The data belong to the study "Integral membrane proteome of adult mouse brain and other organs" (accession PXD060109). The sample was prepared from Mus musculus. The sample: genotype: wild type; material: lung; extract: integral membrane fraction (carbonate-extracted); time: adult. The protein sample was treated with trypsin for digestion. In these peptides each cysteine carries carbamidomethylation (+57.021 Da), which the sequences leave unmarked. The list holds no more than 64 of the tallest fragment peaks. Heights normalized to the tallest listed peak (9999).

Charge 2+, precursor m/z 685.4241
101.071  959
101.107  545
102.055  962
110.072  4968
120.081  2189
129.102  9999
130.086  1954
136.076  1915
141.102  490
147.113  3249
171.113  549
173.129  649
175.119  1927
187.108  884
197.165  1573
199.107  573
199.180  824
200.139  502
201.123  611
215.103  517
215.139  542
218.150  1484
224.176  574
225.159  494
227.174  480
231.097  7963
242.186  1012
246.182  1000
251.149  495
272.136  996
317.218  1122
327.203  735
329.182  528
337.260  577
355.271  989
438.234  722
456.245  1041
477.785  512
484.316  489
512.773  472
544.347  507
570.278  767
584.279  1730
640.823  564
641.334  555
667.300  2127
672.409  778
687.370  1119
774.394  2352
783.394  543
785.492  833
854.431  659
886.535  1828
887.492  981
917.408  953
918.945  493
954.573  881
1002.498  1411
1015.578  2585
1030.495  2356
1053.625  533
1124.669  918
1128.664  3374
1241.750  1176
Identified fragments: y1 (147.113), y2 (246.182), y3 (317.218), y5 (544.347), y6 (672.409), y7 (785.492), y8 (886.535), y9 (1015.578), y10 (1128.664), y11 (1241.750), b2 (242.186), b3 (355.271), b4 (484.316), b8 (954.573), b8²⁺ (477.785), b9 (1053.625), b10 (1124.669), y1-H2O (129.102), y1-NH3 (130.086), b2-H2O (224.176), b2-NH3 (225.159), b3-H2O (337.260), a1 (101.107), imm Q (101.071), imm E (102.055)
Interpretation: KLIETLQQVAVK
Conf.: 0.99
Next best: nothing close
Molecular formula: C62H112N16O18 | Theoretical neutral mass: 1368.8341 Da | Explained intensity: 43% | Cleavages seen: 11 of 11 | From protein: C-type lectin domain family 1 member A (Clec1a, Q8BWY2) | Protein positions: 108-119 | Order taken from the database: none